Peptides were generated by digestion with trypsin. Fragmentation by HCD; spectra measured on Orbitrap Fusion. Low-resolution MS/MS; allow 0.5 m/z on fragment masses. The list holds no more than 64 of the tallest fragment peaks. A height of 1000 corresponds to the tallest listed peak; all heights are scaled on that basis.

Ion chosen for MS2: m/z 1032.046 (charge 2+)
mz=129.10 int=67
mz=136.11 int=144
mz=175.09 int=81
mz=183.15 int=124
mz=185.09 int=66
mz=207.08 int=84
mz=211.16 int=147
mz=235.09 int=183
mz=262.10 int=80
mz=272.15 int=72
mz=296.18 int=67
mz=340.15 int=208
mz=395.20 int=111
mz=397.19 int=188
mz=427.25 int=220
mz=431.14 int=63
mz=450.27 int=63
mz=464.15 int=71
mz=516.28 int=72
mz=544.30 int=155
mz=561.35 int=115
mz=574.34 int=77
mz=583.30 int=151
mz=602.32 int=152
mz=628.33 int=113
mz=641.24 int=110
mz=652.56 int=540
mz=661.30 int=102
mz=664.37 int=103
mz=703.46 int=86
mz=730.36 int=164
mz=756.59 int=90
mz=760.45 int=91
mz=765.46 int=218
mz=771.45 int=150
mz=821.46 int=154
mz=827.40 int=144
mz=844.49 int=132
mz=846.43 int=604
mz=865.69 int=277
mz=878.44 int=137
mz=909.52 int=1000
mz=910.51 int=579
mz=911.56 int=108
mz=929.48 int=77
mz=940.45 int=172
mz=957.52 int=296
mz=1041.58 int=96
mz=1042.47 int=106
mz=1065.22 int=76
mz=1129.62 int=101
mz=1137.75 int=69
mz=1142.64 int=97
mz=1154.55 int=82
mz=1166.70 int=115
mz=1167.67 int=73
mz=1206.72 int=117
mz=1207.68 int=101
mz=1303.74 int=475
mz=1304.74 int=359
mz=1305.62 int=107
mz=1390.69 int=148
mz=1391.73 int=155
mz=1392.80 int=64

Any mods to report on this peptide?
No.

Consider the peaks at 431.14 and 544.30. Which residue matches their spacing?
They sit 113.16 apart, and that matches leucine or isoleucine (L/I) (residue mass 113.08).

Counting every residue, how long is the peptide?
The peptide has 19 residues.

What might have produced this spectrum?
{"AYVPLESPPTVPPLPNESR": 0.99}

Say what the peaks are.
immonium Y 136.11; y1 175.09; a2 207.08; b2 235.09; y2 262.10; b4 431.14; a5 516.28; b5 544.30; y5 602.32; y12²⁺ 652.56; b7 or y14²⁺ 760.45; y16²⁺ 865.69; y8 909.52; y8 13C 910.51; b11 1154.55; y11 1206.72; y11 13C 1207.68; y12 1303.74; y12 13C 1304.74; y13 1390.69; y13 13C 1391.73

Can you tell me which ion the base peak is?
The ion at m/z 909.52 is y8, corresponding to the last 8 residues (PPLPNESR), charge 1+.

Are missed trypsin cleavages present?
Zero missed sites.